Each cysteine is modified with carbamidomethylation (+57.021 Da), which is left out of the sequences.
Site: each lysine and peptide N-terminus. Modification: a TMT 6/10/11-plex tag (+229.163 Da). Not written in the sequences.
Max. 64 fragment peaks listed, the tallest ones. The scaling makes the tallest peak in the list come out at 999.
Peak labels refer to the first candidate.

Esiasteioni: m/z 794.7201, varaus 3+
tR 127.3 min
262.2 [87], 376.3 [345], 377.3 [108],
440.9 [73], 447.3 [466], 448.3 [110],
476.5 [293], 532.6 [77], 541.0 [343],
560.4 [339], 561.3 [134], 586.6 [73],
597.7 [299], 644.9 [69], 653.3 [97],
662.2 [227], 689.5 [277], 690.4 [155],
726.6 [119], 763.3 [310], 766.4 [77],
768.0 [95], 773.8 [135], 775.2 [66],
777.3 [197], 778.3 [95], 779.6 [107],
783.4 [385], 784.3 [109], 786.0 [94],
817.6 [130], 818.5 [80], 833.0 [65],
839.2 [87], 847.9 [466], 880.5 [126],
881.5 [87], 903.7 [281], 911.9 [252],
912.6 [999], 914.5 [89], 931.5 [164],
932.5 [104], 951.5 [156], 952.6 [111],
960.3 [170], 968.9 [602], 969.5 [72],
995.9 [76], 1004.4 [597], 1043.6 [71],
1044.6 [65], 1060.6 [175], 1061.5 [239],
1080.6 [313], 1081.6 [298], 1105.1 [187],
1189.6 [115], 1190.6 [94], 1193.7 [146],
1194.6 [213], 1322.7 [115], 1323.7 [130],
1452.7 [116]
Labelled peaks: 262.2 = y2; 376.3 = y3; 447.3 = y4; 560.4 = y5; 689.5 = y6; 817.6 = y7; 931.5 = y8; 1060.6 = y9; 1189.6 = y10; 653.3 = b3; 766.4 = b4; 880.5 = b5; 440.9 = b5^2; 951.5 = b6; 476.5 = b6^2; 1080.6 = b7; 541.0 = b7^2; 1193.7 = b8; 1322.7 = b9; 662.2 = b9^2; 726.6 = b10^2; 783.4 = b11^2; 847.9 = b12^2; 911.9 = b13^2; 968.9 = b14^2; 1004.4 = b15^2; 914.5 = y8-NH3; 1043.6 = y9-NH3; 448.3 = y4 13C; 561.3 = y5 13C; 690.4 = y6 13C; 818.5 = y7 13C; 881.5 = b5 13C; 932.5 = y8 13C; 952.6 = b6 13C; 1190.6 = y10 13C
Match: FEM[Oxidation]LNAELEENQELANSR
Est. probability: 0.99
Modified residues: oxidation on M3
Calculated monoisotopic mass: 2381.1372 Da
Cleavages seen: 14 of 17
Protein: E3 ubiquitin-protein ligase BRE1B (RNF40, O75150)
Location: 332-349
Organism: Homo sapiens
Neutral mass: 2381.138 Da
Order not fixed by the main ion series: F1-M3, S17-R18

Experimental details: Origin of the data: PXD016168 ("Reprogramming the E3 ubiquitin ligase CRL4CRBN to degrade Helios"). The sample analysed here came from Homo sapiens. Sample conditions: run type: fraction series; strain: Jurkat; material: cells; health: T-cell acute lymphoblastic leukemia cell line; time: 4 hours; tmt channels: vehicle (DMSO) x3, ALV1 1 µM, ALV2 1 µM; fraction: 15. Protein cleavage by trypsin. Mass spectrometer: Orbitrap Fusion Lumos. Fragmentation method: CID. Low-resolution MS/MS; allow 0.5 m/z on fragment masses.